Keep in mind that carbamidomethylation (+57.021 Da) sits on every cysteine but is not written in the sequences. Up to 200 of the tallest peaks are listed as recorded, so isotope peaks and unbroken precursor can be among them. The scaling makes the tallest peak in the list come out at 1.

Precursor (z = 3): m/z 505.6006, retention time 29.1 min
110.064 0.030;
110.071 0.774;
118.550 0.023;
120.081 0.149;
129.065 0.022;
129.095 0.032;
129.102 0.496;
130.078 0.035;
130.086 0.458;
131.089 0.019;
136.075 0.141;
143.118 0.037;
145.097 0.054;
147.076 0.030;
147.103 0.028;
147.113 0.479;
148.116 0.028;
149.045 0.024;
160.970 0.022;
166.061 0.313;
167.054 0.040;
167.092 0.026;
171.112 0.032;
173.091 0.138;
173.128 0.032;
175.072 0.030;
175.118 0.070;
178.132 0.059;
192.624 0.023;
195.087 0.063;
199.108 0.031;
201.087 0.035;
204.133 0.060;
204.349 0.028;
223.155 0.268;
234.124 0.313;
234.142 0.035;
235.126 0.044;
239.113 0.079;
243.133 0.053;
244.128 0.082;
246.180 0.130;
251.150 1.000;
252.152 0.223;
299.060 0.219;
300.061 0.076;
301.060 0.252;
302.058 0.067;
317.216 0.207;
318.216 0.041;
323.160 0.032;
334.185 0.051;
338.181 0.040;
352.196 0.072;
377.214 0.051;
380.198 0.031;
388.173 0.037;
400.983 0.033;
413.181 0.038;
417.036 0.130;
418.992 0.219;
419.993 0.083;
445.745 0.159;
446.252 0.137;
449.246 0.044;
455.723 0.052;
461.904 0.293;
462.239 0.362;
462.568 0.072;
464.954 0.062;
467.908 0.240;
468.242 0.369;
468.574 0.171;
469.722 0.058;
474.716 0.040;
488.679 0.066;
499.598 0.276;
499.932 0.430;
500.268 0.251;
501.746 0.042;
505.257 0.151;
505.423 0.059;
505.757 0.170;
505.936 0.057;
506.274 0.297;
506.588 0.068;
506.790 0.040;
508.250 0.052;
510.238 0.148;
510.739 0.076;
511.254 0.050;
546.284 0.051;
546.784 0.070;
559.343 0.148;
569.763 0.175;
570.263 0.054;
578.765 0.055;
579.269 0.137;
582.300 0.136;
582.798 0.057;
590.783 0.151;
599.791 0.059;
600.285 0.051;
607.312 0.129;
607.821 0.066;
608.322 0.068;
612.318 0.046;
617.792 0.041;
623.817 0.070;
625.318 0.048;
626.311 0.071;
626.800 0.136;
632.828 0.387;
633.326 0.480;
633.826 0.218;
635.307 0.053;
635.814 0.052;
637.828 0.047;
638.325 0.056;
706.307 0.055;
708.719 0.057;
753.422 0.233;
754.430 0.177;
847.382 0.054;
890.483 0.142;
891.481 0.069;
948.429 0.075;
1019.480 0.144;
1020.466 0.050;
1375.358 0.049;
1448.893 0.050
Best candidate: LHTAAMHGHLEAVK (prob. 0.99)
Formula: C66H107N21O18S | Precursor mass error: -1.6 ppm | Backbone bonds with an ion: 11 of 13 | Source protein: Ankyrin repeat domain-containing protein 16 (ANKRD16, Q6P6B7) | Protein positions: 175-188 | Species: Homo sapiens | Observed mass: 1513.780 Da | Stretches of unproven order: A5-M6, G8-H9
Peaks accounted for:
H immonium: 110.071
y1-H2O: 129.102
y1-NH3: 130.086
y1-NH3 isotope: 131.089
int AV-CO: 143.118
int TA-CO: 145.097
y1: 147.113
y1 isotope: 148.116
int HG-CO: 167.092
int AV: 171.112
int TA: 173.091
int HG: 195.087
int EA: 201.087
a2: 223.155
int HT: 239.113
int LE: 243.133
int TAA: 244.128
y2: 246.180
b2: 251.150
b2 isotope: 252.152
y3: 317.216
y3 isotope: 318.216
b3-H2O: 334.185
b3: 352.196
y7^2: 377.214
y8^2: 445.745
y4: 446.252
y13^3: 467.908
y13^3 isotope: 468.242
y13^3 2nd isotope: 468.574
b9-H2O^2: 469.722
precursor-H2O^3: 499.598
precursor-NH3^3: 499.932
precursor-NH3^3 isotope: 500.268
y10^2: 546.784
y5: 559.343
y11^2: 582.300
y11^2 isotope: 582.798
b11-H2O^2: 590.783
b11^2: 599.791
y12-H2O^2: 623.817
b6: 625.318
b12-H2O^2: 626.311
y12^2: 632.828
y12^2 isotope: 633.326
y12^2 2nd isotope: 633.826
b12^2: 635.307
b12^2 isotope: 635.814
y7: 753.422
y7 isotope: 754.430
y8: 890.483
y8 isotope: 891.481

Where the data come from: Organism of origin: Homo sapiens. Fragmentation used: HCD.